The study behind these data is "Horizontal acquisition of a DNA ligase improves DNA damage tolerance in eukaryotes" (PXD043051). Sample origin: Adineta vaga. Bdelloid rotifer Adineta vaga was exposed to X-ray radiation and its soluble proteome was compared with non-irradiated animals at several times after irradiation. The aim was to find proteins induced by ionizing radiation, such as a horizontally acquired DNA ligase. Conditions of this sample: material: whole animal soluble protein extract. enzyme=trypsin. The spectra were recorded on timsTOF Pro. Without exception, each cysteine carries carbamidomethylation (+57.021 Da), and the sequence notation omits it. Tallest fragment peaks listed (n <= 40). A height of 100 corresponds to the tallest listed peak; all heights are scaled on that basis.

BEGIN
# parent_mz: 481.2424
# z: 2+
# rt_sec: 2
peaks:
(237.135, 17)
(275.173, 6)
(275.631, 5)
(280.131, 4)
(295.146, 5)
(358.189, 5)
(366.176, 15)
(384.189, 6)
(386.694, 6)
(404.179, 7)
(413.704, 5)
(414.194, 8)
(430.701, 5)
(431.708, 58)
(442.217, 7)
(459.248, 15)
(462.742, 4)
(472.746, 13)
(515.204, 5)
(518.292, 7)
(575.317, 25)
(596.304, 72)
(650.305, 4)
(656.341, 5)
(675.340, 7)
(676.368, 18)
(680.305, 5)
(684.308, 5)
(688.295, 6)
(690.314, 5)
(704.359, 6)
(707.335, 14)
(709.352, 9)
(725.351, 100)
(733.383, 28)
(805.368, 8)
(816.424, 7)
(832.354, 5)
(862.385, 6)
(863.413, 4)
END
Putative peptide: VHEHFHR
Assignment confidence: 98%
Modifications: none
Calculated mass: 960.4678 Da
Precursor error: +2.5 ppm
Intensity explained: 57%
Bond coverage: 5 of 6
Stretches of unproven order: H6-R7
Peak identities:
- y3 +FHR, 459.25
- y4 +H, 596.30
- y5 +E, 725.35
- y6^2 +H, 431.71
- b2 +VH, 237.14
- b3 +E, 366.18
- b5 +HF, 650.31
- y2-NH3, 295.15
- y3-NH3, 442.22
- y5-H2O, 707.34